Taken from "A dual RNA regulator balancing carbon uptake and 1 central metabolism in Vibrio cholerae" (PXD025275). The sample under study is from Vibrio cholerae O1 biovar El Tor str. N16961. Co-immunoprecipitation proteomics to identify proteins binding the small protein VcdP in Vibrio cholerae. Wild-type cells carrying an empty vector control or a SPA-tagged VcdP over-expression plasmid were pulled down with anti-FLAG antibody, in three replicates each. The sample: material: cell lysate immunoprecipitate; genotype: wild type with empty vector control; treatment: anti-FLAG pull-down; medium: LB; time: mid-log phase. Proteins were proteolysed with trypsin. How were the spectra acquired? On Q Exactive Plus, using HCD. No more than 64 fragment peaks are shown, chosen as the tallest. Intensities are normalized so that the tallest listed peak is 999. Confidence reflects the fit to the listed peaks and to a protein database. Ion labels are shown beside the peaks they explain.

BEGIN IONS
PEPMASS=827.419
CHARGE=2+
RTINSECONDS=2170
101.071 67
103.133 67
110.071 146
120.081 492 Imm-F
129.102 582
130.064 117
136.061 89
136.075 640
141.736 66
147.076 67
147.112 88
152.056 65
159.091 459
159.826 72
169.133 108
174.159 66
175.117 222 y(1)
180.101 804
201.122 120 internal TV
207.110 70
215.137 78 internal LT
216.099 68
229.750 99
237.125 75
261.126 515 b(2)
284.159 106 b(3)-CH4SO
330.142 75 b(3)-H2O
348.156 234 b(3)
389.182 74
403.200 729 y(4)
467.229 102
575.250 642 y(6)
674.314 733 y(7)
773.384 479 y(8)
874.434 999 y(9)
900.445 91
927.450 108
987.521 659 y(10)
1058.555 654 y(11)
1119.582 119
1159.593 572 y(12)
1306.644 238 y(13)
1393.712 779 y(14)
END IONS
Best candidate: IM(ox)SFTALTVVGDGNGR
P(correct): 99%
Modifications: oxidation on M2
Chemical formula: C70H116N20O24S
Monoisotopic mass: 1652.8192 Da
Cleavages seen: 11 of 15
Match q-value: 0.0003
Order taken from the database: I1-M2, G11-D12, G13-G15